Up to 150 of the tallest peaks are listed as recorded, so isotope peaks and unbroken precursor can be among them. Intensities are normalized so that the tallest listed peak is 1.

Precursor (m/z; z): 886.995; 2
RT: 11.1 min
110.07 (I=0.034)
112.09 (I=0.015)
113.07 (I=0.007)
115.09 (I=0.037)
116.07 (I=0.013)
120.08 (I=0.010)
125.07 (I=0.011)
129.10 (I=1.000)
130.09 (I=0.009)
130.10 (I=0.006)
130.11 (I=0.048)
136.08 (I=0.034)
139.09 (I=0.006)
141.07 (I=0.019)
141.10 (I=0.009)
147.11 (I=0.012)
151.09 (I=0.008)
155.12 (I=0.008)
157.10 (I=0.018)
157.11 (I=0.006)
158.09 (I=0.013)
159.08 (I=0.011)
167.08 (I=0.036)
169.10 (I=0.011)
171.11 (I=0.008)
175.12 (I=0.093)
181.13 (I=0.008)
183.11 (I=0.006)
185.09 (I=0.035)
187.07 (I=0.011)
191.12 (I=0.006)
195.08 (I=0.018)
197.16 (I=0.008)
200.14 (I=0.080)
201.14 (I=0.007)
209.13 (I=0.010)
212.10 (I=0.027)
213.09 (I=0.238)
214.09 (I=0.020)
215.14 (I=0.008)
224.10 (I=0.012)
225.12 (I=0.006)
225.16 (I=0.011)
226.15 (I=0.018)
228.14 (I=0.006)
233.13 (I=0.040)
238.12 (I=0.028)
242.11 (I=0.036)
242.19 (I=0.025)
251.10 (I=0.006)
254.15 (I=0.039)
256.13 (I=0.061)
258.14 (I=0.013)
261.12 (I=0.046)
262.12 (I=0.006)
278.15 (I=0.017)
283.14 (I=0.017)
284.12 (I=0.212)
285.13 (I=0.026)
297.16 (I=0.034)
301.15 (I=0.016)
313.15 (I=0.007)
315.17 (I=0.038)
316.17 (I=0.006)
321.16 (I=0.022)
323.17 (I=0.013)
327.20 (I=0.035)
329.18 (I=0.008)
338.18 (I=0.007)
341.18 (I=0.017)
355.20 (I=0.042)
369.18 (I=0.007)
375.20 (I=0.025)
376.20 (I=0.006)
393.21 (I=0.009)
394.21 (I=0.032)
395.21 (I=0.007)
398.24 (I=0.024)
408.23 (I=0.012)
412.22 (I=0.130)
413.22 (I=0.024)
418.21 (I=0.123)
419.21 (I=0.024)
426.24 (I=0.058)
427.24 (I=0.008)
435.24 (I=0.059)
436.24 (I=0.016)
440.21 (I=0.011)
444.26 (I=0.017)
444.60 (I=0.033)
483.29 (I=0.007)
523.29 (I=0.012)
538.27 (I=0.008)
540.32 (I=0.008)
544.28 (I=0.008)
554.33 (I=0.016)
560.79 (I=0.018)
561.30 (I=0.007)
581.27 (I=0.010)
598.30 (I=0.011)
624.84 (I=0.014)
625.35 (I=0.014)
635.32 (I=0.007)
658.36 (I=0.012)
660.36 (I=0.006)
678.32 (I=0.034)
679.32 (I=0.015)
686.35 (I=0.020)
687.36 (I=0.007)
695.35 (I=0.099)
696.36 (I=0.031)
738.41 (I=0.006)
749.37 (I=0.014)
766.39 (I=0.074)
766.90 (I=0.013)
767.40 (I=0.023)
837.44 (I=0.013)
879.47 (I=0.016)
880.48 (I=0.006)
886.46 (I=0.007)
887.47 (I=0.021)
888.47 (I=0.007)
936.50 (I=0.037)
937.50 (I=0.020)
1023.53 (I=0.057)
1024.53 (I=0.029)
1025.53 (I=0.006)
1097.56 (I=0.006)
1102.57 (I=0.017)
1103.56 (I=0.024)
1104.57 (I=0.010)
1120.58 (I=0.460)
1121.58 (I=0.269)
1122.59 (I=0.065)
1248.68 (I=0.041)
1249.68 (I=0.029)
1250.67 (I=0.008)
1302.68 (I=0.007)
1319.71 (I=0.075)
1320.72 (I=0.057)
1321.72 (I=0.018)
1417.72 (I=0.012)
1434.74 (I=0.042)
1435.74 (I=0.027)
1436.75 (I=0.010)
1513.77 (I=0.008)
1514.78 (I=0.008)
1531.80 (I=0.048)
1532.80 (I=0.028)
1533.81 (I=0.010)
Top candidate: LKPN[Deamidated]AKPSGLAPYPYR
Estimated confidence: high
Calculated mass: 1771.9621 Da; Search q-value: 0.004; Measured neutral mass: 1771.975 Da; Order taken from the database: L1-K2
Assignments: 112.09 is Imm-R-NH3; 136.08 is Imm-Y; 157.11 is y1-H2O; 158.09 is y1-NH3; 175.12 is y1; 224.10 is internal-PSG-H2O; 242.11 is internal-PSG; 242.19 is b2; 258.14 is internal-SGL; 284.12 is internal-PN[Deamidated]A; 285.13 is internal-PN[Deamidated]A M+1; 315.17 is internal-N[Deamidated]AK; 316.17 is internal-N[Deamidated]AK M+1; 321.16 is y2-NH3; 329.18 is internal-SGLA; 338.18 is y2; 341.18 is internal-KPN[Deamidated]; 355.20 is internal-PSGL; 412.22 is internal-KPN[Deamidated]A; 413.22 is internal-KPN[Deamidated]A M+1; 418.21 is y3-NH3; 419.21 is y3-NH3 M+1; 426.24 is internal-PSGLA; 427.24 is internal-PSGLA M+1; 435.24 is y3; 436.24 is y3 M+1; 523.29 is internal-PSGLAP; 560.79 is y10++; 561.30 is y10++ M+1; 581.27 is y4-NH3; 598.30 is y4; 624.84 is y11++; 625.35 is y11++ M+1; 660.36 is y12++; 678.32 is y5-NH3; 679.32 is y5-NH3 M+1; 695.35 is y5; 696.36 is y5 M+1; 749.37 is y6-NH3; 766.39 is y6; 767.40 is y6 M+1; 879.47 is y7; 880.48 is y7 M+1; 936.50 is y8; 937.50 is y8 M+1; 1023.53 is y9; 1024.53 is y9 M+1; 1025.53 is y9 M+2; 1102.57 is y10-H2O; 1103.56 is y10-NH3; 1120.58 is y10; 1121.58 is y10 M+1; 1122.59 is y10 M+2; 1248.68 is y11; 1249.68 is y11 M+1; 1302.68 is y12-NH3; 1319.71 is y12; 1320.72 is y12 M+1; 1321.72 is y12 M+2; 1417.72 is y13-NH3; 1434.74 is y13; 1435.74 is y13 M+1; 1436.75 is y13 M+2; 1513.77 is y14-H2O; 1514.78 is y14-H2O M+1; 1531.80 is y14; 1532.80 is y14 M+1; 1533.81 is y14 M+2

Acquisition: The study covers Rattus norvegicus and Clonorchis sinensis. Conditions of this sample: time: adult stage. The digestion used trypsin. Instrument for these spectra: LTQ Orbitrap Elite.